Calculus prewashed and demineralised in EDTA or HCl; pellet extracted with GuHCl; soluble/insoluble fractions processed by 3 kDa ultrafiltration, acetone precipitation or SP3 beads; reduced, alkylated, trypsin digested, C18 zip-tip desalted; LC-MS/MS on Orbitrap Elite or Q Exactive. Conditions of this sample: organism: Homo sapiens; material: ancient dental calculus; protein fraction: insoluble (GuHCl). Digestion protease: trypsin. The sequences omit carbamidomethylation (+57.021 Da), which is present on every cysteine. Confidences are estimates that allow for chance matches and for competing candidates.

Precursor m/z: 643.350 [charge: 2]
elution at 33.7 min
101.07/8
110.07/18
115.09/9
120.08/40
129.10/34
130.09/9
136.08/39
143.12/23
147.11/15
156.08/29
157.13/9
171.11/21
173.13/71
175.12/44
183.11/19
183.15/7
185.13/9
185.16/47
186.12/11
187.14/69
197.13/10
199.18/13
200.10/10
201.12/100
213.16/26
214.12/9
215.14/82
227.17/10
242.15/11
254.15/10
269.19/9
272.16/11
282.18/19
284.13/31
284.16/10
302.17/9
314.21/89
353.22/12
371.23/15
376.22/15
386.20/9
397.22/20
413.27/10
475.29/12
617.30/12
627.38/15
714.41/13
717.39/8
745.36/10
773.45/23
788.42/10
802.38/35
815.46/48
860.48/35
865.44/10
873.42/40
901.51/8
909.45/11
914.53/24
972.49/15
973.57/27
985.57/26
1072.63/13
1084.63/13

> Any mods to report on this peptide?
No modifications to list.

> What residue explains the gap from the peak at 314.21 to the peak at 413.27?
Spacing 99.06 -> valine (V), residue mass 99.07.

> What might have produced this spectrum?
SILVAGGAGYIGAH
Confidence: 0.99

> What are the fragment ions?
b2 = 201.12, b3 = 314.21, a2 = 173.13, y10 = 873.42, imm. Y = 136.08, y9 = 802.38, y3 = 284.13, y1 = 156.08, y4 = 397.22, b2-H2O = 183.11, imm. H = 110.07, y11 = 972.49, y6 = 617.30, internal-IGA = 242.15, y8 = 745.36, b4 = 413.27

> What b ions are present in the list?
b2, b3 and b4.

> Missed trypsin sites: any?
Zero missed sites.